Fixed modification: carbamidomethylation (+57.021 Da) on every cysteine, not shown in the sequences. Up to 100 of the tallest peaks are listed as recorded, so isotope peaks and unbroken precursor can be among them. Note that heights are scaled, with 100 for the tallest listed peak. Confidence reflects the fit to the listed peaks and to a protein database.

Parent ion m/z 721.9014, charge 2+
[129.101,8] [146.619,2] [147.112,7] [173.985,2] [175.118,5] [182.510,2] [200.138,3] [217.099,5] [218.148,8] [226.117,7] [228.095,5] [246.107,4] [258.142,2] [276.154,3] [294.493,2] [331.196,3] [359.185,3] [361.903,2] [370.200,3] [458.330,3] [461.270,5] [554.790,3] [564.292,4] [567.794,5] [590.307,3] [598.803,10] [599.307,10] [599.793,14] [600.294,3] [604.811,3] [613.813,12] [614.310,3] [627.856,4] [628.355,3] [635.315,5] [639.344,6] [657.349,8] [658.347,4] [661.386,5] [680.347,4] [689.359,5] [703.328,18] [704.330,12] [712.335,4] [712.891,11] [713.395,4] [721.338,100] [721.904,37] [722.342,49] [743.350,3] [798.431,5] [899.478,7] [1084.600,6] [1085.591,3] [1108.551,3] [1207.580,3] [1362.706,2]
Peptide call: TSGLGKTHTVGSVAK
Certainty: secure
Alternative assignments: none found
Molecular formula: C61H107N19O21; Monoisotopic mass: 1441.7889 Da; Matched intensity: 22%; Cleavages seen: 9 of 14; Source protein: Villin-1 (Vil1, Q62468); Neutral mass: 1441.788 Da; Order not fixed by the main ion series: T1-S2, G5-K6, T9-V10, G11-V13
Explained peaks: y1-H2O (129.10); y1 (147.11); y2-H2O (200.14); y2 (218.15); b3-H2O (228.10); b3 (246.11); int(SGL) (258.14); y7++ (331.20); b4 (359.19); y5 (461.27); b12-H2O++ (554.79); b13-NH3++ (604.81); y13++ (627.86); y13++ 13C (628.36); y7 (661.39); parent-H2O++ (712.89); parent-H2O++ 13C (713.40); y8 (798.43); y9 (899.48); y11 (1084.60); b12-H2O (1108.55)

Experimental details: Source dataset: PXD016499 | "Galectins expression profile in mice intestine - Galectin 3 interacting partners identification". The sample was obtained from Mus musculus. Sample details: strain: C57BL/6; material: jejunum enterocytes. Peptides were generated by digestion with trypsin. Fragmentation type: HCD.